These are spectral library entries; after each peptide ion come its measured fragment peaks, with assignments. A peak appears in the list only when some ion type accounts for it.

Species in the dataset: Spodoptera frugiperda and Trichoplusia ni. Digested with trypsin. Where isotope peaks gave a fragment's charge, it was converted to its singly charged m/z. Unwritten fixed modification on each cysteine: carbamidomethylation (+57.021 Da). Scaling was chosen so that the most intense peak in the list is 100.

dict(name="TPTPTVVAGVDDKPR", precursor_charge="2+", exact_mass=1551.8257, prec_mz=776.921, data=[(171.11,10,"a2"),(175.12,4,"y1"),(181.10,3,"b2-H2O"),(199.11,17,"b2"),(272.17,4,"y2"),(280.17,4,"internal-PTV-H2O"),(282.14,4,"b3-H2O"),(298.18,5,"internal-PTV"),(300.16,9,"b3"),(399.23,2,"internal-TPTV"),(400.27,16,"y3"),(468.28,2,"internal-PTVVA"),(498.25,2,"b5"),(515.30,9,"y4"),(525.30,1,"internal-PTVVAG"),(569.33,4,"a6"),(578.82,2,"y11²⁺"),(579.32,4,"b6-H2O"),(597.32,4,"b6"),(630.32,4,"y5"),(696.39,2,"b7"),(729.39,2,"y6"),(749.41,1,"b8-H2O"),(767.43,1,"b8"),(786.41,26,"y7"),(857.45,38,"y8"),(939.49,1,"y9-NH3"),(956.52,41,"y9"),(1055.58,18,"y10"),(1153.58,2,"b12"),(1156.63,14,"y11"),(1235.67,4,"y12-H2O"),(1253.69,100,"y12"),(1336.72,11,"y13-H2O"),(1354.73,29,"y13"),(1451.79,6,"y14")])
Estimated probability: 0.99